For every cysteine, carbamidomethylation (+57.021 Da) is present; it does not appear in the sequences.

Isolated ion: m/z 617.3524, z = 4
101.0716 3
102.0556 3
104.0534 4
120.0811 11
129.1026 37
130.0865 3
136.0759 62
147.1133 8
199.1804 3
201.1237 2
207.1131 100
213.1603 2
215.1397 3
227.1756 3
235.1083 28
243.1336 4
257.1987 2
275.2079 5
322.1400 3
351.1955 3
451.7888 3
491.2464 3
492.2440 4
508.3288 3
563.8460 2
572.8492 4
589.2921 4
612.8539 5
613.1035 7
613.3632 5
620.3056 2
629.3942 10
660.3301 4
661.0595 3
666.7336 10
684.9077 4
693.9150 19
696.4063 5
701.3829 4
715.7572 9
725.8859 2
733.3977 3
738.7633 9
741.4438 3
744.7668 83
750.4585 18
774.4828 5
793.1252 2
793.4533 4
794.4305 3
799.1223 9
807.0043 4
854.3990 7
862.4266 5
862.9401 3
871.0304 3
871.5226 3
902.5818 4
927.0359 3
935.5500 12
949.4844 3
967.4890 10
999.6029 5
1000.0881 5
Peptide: AYSFKEQIIELELKEEIKKK - 99%
Theoretical neutral mass: 2465.3781 Da
Precursor mass error: +1.0 ppm
Protein match: Stalled ribosome sensor GCN1 (GCN1, Q92616)
Location: 798-817
Protein's organism: Homo sapiens
Precursor neutral mass: 2465.380 Da
Order not fixed by the main ion series: K14-K18
Annotation:
mz,ion
207.1131,a2+
744.7668,y18+++
136.0759,imm(Y)
129.1026,y1-H2O+
235.1083,b2+
693.9150,y11++
750.4585,y12++
935.5500,y15++
120.0811,imm(F)
666.7336,y16+++
967.4890,b8+
629.3942,y10++
715.7572,y17+++
799.1223,y19+++
147.1133,y1+
854.3990,b7+
613.1035,precursor-H2O++++ iso1
612.8539,precursor-H2O++++
275.2079,y2+
999.6029,y16++
684.9077,y11-H2O++
243.1336,internal-IE
492.2440,internal-SFKE
807.0043,y13++
572.8492,y9++
199.1804,internal-II-CO
322.1400,b3+
130.0865,y1-NH3+
508.3288,y8++
215.1397,internal-IE-CO
227.1756,internal-II
871.0304,y14++
927.0359,y15-NH3++
949.4844,b8-H2O+
101.0716,imm(Q)
102.0556,imm(E)
451.7888,y7++
257.1987,y2-H2O+
563.8460,y9-H2O++

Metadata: The sample analysed here came from Homo sapiens. Conditions of this sample: extract: K-GG peptide immunoprecipitation; treatment: none. Protein digestion was performed with trypsin. Precursors were fragmented using HCD.